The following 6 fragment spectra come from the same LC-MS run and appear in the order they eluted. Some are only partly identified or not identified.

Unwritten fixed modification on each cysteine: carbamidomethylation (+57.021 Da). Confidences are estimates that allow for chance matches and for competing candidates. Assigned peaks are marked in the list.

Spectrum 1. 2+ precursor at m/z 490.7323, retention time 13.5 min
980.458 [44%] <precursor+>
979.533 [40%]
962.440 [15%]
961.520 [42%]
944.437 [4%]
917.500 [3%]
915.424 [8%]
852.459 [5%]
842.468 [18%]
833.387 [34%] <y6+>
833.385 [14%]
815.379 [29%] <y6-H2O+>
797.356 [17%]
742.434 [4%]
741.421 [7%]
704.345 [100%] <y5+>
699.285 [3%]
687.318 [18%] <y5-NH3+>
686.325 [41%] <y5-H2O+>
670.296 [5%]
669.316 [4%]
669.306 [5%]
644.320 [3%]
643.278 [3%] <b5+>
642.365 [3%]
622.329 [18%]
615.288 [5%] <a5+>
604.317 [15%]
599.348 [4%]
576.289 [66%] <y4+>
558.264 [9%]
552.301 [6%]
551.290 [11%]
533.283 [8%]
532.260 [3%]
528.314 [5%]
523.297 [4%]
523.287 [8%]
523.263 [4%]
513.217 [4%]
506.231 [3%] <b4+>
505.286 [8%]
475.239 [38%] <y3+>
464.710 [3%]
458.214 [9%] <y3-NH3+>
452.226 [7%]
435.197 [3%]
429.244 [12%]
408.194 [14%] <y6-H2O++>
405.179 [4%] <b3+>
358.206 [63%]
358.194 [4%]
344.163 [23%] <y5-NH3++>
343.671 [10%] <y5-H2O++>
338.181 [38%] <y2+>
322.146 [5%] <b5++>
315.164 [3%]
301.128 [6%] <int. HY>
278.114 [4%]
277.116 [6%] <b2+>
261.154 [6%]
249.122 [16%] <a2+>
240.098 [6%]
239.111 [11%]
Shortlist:
  FEQTHYR - near certain
PTMs: none; Monoisotopic mass: 979.4512 Da; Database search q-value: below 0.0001
Apparently also in the isolation window: HTVNVAPGGK (2+), giving b2+ 239.111, y3+ 261.154, y4+ 358.206, y5+ 429.244, b4+ 452.226, y6+ 528.314, b5+ 551.290, b6+ 622.329, y8+ 741.421, y9+ 842.468

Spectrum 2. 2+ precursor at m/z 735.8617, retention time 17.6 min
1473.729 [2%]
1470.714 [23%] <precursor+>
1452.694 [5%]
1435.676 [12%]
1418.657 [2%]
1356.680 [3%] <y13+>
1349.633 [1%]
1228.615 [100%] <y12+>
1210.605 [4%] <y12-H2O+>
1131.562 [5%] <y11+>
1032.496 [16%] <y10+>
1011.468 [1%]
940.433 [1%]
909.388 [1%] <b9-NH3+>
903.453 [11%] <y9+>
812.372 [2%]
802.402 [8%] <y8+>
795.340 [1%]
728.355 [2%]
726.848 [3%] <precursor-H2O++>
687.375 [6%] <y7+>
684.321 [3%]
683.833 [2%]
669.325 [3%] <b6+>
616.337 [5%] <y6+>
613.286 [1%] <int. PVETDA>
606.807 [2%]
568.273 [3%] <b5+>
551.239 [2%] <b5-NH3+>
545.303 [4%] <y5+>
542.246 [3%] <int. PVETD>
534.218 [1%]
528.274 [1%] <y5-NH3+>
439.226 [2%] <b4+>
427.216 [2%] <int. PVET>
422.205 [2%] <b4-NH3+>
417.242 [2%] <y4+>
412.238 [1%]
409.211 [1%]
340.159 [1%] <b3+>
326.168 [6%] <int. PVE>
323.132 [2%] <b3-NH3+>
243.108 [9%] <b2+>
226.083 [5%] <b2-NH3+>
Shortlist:
  NQPVETDAAQQAAK - near certain
PTMs: none; Monoisotopic mass: 1469.7110 Da; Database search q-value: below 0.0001

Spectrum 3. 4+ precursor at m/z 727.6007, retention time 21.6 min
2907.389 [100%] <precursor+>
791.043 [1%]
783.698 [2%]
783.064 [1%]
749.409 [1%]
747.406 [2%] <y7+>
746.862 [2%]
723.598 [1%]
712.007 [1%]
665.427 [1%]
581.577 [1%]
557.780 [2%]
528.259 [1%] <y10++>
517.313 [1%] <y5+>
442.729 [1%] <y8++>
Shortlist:
  SMNNVGRPTRPEAANDAANGHETLTGAR - toss-up

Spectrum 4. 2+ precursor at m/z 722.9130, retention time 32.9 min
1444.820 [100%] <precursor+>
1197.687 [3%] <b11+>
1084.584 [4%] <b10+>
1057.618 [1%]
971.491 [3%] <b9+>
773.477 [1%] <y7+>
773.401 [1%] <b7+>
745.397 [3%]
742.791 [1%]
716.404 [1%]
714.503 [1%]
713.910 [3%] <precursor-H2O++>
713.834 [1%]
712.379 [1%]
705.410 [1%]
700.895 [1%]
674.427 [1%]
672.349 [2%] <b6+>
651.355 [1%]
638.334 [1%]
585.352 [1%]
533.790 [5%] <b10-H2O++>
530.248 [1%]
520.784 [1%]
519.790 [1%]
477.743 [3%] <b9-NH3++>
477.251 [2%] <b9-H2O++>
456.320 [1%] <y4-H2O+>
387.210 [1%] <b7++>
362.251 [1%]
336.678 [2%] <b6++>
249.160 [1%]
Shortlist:
  RPLSSMTPTILTK - very likely
PTMs: none; Monoisotopic mass: 1443.8119 Da; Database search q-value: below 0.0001

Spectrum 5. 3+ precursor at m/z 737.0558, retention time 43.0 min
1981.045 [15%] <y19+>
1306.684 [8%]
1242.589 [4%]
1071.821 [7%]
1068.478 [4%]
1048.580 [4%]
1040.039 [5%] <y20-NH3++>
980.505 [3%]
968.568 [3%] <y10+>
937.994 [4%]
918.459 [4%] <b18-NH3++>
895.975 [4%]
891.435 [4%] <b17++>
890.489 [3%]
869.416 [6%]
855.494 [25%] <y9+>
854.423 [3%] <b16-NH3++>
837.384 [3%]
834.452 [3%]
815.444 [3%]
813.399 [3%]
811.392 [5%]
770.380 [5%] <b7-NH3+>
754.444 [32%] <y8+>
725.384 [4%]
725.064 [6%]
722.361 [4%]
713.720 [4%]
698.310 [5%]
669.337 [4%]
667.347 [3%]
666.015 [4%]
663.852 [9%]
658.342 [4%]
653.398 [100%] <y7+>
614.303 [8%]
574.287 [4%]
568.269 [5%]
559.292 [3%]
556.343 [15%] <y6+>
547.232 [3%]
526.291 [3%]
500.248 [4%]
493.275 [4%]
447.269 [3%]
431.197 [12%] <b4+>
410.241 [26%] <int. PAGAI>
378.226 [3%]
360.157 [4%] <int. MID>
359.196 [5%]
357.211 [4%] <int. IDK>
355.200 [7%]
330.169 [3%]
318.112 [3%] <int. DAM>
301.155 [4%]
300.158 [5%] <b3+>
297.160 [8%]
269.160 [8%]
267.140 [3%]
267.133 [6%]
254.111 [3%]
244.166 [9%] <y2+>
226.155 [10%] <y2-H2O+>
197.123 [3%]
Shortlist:
  LDAMIDKYFGSLTTPAGAIPK - near certain
PTMs: none; Monoisotopic mass: 2208.1500 Da; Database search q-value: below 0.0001

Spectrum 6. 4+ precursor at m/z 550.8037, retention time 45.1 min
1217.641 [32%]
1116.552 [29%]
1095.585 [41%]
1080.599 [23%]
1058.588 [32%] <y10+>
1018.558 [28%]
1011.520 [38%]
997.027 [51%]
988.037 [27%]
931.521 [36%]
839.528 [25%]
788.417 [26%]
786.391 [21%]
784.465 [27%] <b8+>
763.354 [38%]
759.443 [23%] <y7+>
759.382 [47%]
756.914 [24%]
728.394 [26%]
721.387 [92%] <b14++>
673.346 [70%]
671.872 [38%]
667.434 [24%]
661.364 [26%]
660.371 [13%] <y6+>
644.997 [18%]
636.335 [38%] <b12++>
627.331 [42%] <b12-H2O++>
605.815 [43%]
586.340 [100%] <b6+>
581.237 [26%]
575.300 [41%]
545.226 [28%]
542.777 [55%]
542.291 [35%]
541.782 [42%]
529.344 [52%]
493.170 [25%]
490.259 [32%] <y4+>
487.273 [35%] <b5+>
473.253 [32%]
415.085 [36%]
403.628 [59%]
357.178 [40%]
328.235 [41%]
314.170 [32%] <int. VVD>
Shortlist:
  KVGAMVVVDDKEAVVGIVSER - very likely
PTMs: none; Monoisotopic mass: 2199.1933 Da; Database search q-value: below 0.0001

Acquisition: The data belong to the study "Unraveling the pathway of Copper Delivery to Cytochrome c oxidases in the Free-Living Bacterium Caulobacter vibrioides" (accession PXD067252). Sample origin: Caulobacter vibrioides NA1000. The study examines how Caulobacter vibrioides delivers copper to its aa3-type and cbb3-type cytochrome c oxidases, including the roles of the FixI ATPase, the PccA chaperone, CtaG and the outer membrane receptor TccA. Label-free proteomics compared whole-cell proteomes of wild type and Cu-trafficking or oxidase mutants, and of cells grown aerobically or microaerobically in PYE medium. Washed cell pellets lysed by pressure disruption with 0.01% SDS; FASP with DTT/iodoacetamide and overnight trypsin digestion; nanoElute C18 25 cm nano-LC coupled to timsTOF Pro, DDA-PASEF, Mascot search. The sample: strain: NA1000; material: whole cells. The protease here was trypsin. The measurements were made on timsTOF Pro.